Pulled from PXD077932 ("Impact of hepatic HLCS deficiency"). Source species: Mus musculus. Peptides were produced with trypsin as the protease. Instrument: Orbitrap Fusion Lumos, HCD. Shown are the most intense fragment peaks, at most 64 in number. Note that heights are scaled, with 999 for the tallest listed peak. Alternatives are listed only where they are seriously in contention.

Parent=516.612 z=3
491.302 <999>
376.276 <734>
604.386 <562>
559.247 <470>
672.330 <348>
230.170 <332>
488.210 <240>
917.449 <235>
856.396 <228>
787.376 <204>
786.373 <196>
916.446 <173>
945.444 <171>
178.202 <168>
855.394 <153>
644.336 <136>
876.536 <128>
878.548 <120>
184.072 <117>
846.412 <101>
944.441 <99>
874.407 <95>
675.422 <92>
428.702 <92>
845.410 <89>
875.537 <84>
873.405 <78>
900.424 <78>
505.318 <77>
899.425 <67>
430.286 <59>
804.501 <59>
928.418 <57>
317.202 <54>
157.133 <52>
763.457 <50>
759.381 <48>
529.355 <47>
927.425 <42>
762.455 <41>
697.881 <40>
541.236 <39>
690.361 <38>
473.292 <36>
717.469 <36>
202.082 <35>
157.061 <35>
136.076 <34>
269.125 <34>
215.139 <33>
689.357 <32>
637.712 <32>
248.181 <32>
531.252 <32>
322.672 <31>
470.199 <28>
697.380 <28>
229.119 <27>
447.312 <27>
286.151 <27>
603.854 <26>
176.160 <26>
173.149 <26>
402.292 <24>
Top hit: ERSDALNSAIDK[TMT6plex], probability 99%
Mods: a TMT 6/10/11-plex tag on K12; Formula: C61[13C]4H111N18[15N]O24; Monoisotopic mass: 1546.8154 Da; Share of listed intensity explained: 65%; Bonds covered: 9 of 11; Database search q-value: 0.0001; From protein: Catenin alpha-1 (Ctnna1, P26231); Residues: 359-370; Taxon: Mus musculus
Ions assigned: y1 at 376.28, y2 at 491.30, y3 at 604.39, y4 at 675.42, y5 at 762.46, b2 at 286.15, b4 at 488.21, b5 at 559.25, b6 at 672.33, b7 at 786.37, b8 at 873.41, b9 at 944.44, y2-H2O at 473.29, b2-NH3 at 269.13, b4-H2O at 470.20, b5-H2O at 541.24, b8-H2O at 855.39, b9-NH3 at 927.43, a5 at 531.25, a6 at 644.34, a8 at 845.41, a9 at 916.45, NS-H2O internal at 184.07, NS internal at 202.08, ID internal at 229.12, tag ion at 230.17